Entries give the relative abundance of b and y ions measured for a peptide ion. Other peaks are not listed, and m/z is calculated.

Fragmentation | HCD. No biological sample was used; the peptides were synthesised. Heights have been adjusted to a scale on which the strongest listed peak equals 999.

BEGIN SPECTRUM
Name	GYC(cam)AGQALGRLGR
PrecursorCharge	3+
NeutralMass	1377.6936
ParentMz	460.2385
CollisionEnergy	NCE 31
        Mass    Rel. Int.   assignment
      175.12           40           y1
      221.09           60           b2
      232.14           20           y2
      336.22           20         y6++
      371.74           50         y7++
      381.12           40           b3
      435.77           40         y8++
      464.28          490         y9++
      499.80          699        y10++
      579.81          999        y11++
END SPECTRUM

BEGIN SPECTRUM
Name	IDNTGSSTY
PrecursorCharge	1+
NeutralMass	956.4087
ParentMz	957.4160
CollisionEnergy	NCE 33
        Mass    Rel. Int.   assignment
      229.12          919           b2
      283.13          769           y2
      343.16          999           b3
      444.21          792           b4
      501.23          597           b5
      588.26          413           b6
      615.26          494           y6
END SPECTRUM

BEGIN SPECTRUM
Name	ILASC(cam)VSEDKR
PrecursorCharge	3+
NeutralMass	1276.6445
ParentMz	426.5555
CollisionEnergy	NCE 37
        Mass    Rel. Int.   assignment
      175.12          450           y1
      227.18          110           b2
      303.21          999           y2
      317.66           20         y5++
      367.20           20         y6++
      418.24          100           y3
      447.21          100         y7++
      490.73           80         y8++
      526.25           40         y9++
      547.28           90           y4
      634.32          839           y5
      733.38          460           y6
      893.41          160           y7
      980.45          160           y8
     1051.48           50           y9
END SPECTRUM

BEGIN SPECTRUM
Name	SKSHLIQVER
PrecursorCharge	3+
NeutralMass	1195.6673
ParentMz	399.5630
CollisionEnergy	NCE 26
        Mass    Rel. Int.   assignment
      175.12          140           y1
      216.13           40           b2
      220.62           30         b4++
      266.15           30         y4++
      277.16          140         b5++
      304.16          110           y2
      322.69           70         y5++
      333.70          130         b6++
      379.23           10         y6++
      397.73           60         b7++
      403.23          420           y3
      440.23          370           b4
      447.76           70         y7++
      491.28          430         y8++
      531.29          999           y4
      553.31          390           b5
      555.32           80         y9++
      644.37          370           y5
      666.39           60           b6
      757.46          180           y6
      794.45           20           b7
END SPECTRUM

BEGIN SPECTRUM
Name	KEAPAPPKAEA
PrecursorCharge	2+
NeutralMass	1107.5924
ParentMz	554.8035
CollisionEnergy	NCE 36
        Mass    Rel. Int.   assignment
      219.10           10           y2
      258.14           60           b2
      290.13           20           y3
      297.67           30         b6++
      306.67           30         y6++
      329.18          180           b3
      390.72           40         y8++
      418.23           30           y4
      426.23           60           b4
      445.76           30         b9++
      497.27          190           b5
      510.28           20        b10++
      515.28          120           y5
      594.32           90           b6
      612.34          999           y6
      683.37           80           y7
      691.38           60           b7
      780.43          170           y8
      819.47           50           b8
      851.46          130           y9
      890.51           20           b9
      980.50           40          y10
END SPECTRUM

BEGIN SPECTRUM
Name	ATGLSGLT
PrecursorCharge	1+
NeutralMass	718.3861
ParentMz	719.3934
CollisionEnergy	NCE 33
        Mass    Rel. Int.   assignment
      173.09          552           b2
      230.11          683           b3
      233.15          447           y2
      343.20          473           b4
      377.20          289           y4
      430.23          526           b5
      487.25          999           b6
      547.31          131           y6
      600.34          736           b7
END SPECTRUM

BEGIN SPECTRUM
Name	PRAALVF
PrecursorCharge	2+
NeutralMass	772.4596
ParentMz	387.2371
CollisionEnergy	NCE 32
        Mass    Rel. Int.   assignment
      166.09          509           y1
      198.62           20         b4++
      254.16           50           b2
      255.16           20         b5++
      265.15           40           y2
      325.20           20           b3
      396.24          240           b4
      509.32          999           b5
      608.39          270           b6
END SPECTRUM

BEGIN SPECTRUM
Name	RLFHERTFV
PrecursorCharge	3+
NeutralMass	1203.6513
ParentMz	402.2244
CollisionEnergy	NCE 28
        Mass    Rel. Int.   assignment
      118.09          361           y1
      265.15           74           y2
      270.19          287           b2
      277.66          276         b4++
      342.18           96         b5++
      394.71          255         y6++
      417.26          999           b3
      420.24          202         b6++
      468.24           32         y7++
      470.76          330         b7++
      522.30          361           y4
      544.29          500         b8++
      554.32          138           b4
      651.35          988           y5
      683.36           42           b5
      788.40          149           y6
      935.47           42           y7
END SPECTRUM

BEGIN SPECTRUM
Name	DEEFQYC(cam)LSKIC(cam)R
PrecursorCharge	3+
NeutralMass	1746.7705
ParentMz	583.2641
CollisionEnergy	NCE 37
        Mass    Rel. Int.   assignment
      175.12          779           y1
      245.08          999           b2
      332.18           60         y5++
      335.15          270           y2
      374.12          250           b3
      388.73           90         y6++
      448.23          400           y3
      468.74          370         y7++
      550.27          460         y8++
      576.33          310           y4
      614.30          180         y9++
      663.36          949           y5
      687.84          180        y10++
      752.36          380        y11++
      776.44          669           y6
      936.48          689           y7
     1099.54          619           y8
     1227.60           60           y9
END SPECTRUM

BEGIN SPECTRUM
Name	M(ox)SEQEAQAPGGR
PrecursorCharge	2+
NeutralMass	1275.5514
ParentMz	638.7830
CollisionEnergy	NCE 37
        Mass    Rel. Int.   assignment
      175.12           70           y1
      232.14           20           y2
      235.07          370           b2
      289.16           70           y3
      364.12          240           b3
      386.21          999           y4
      457.25          519           y5
      492.18           60           b4
      585.31          330           y6
      621.22           40           b5
      656.35          669           y7
      692.26           20           b6
      785.39          480           y8
      913.45          410           y9
     1042.49          210          y10
     1129.52          130          y11
END SPECTRUM

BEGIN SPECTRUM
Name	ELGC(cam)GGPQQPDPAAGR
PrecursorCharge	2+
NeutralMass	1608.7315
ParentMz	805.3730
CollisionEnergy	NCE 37
        Mass    Rel. Int.   assignment
      175.12           30           y1
      232.14           70           y2
      303.18           50           y3
      374.21           10           y4
      471.27          999           y5
      517.21           10           b5
      518.76           10        y10++
      574.23           10           b6
      586.29           20           y6
      683.35          290           y7
      811.41           50           y8
     1036.52           80          y10
     1093.54           50          y11
     1150.56           90          y12
     1367.61           30          y14
END SPECTRUM

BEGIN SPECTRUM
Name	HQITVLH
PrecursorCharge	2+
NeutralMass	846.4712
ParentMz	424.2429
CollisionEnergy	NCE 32
        Mass    Rel. Int.   assignment
      156.08          999           y1
      266.12          290           b2
      269.16          200           y2
      346.71           20         b6++
      368.23           40           y3
      379.21          110           b3
      469.28           60           y4
      480.26          100           b4
      579.32          130           b5
      582.36           60           y5
      692.41           80           b6
      710.42           40           y6
END SPECTRUM

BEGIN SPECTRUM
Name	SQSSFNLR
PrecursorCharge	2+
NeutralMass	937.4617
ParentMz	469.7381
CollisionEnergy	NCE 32
        Mass    Rel. Int.   assignment
      175.12          120           y1
      216.10          230           b2
      288.20           30           y2
      303.13           20           b3
      402.25           80           y3
      549.31          110           y4
      636.35          230           y5
      723.38          999           y6
END SPECTRUM

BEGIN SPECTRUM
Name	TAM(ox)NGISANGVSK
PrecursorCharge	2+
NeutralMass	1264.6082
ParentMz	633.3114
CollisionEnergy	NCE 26
        Mass    Rel. Int.   assignment
      147.11           50           y1
      173.09          150           b2
      234.14          240           y2
      320.13           60           b3
      390.23          100           y4
      434.17          120           b4
      491.19           50           b5
      504.28          110           y5
      547.27          619        y11++
      575.31          110           y6
      604.28           60           b6
      662.35          999           y7
      775.43          250           y8
      832.45          360           y9
      946.50          490          y10
END SPECTRUM